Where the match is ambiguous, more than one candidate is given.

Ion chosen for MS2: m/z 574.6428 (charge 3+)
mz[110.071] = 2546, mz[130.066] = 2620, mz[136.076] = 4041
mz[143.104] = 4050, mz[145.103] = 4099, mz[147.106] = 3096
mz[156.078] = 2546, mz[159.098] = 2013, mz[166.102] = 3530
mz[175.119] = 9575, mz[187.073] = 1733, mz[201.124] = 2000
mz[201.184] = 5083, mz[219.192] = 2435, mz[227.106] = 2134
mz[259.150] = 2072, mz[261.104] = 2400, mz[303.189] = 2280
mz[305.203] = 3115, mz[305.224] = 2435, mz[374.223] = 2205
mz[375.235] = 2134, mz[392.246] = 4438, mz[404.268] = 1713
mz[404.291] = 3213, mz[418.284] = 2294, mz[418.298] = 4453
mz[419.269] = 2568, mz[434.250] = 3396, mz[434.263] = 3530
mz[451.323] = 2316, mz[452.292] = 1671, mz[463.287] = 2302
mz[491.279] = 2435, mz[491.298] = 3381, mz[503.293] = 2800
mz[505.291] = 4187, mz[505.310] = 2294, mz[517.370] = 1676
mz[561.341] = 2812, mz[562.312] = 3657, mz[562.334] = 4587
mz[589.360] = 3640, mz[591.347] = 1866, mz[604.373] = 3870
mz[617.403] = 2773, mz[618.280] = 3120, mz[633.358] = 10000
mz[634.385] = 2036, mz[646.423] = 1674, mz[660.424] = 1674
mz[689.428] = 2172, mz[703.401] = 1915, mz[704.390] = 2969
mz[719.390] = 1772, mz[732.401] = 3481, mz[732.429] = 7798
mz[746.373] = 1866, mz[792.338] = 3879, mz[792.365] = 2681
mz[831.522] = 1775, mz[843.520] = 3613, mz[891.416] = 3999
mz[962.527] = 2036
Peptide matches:
1. (itraq8)-WAAVVVSSGEEQR: 99%
Chemical formula: C68[13C]7H120N21[15N]O24 | Monoisotopic mass: 1720.9051 Da | Mass error: +0.9 ppm | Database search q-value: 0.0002
Interpreted peaks: 175.119 (y1 +R), 618.280 (y5), 792.338 (y7 +SS), 891.416 (y8 +V), 491.298 (b1 +(itraq8)-W), 562.334 (b2 +A), 633.358 (b3 +A), 732.429 (b4 +V)

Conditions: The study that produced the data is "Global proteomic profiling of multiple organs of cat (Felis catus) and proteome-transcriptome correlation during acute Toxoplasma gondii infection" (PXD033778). The sample is from Felis catus. Sample details: time: 7 days post-infection. Proteins were cut into peptides with trypsin. Data were collected on TripleTOF 5600.